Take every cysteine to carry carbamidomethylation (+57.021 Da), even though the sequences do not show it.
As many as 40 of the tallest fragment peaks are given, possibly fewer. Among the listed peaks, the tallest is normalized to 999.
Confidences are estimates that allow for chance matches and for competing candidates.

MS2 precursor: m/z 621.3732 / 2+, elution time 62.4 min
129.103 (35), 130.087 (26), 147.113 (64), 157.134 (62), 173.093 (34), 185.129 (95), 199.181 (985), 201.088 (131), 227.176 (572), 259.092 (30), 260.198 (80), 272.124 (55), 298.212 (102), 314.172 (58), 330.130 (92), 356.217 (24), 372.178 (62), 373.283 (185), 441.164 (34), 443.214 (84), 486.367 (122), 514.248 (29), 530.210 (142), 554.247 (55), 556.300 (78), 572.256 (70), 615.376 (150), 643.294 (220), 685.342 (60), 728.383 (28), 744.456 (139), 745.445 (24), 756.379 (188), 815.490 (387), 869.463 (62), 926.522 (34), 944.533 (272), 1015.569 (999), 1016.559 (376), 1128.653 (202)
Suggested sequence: ILAEAEEILLK, probability 99%
Mods: none
Molecular formula: C57H100N12O18
Monoisotopic mass: 1240.7279 Da
Precursor mass error: +3.2 ppm
Share of listed intensity explained: 81%
Backbone bonds with an ion: 9 of 10
Protein: Oligopeptide ABC transporter, periplasmic oligopeptide-binding protein (BruAb2_0685, Q577U2)
Location: 475-485
Species: Brucella abortus
Peak assignments:
129.103 y1-H2O
130.087 y1-NH3
147.113 y1
157.134 int LA-CO
173.093 int AE-CO
185.129 int LA
199.181 a2
201.088 int AE
227.176 b2
259.092 int EE
260.198 y2
272.124 int AEA
298.212 b3
314.172 int LAE
330.130 int EAE
356.217 int EIL
372.178 int EEI
373.283 y3
443.214 int AEEI
486.367 y4
728.383 a7
744.456 y6
756.379 b7
815.490 y7
869.463 b8
926.522 y8-H2O
944.533 y8
1015.569 y9
1128.653 y10

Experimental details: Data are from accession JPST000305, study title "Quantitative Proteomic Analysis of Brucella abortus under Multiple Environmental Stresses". The sample was obtained from Brucella abortus. Sample conditions: strain: 104-M; material: cells. Protease used: trypsin. For these measurements the instrument was Q Exactive.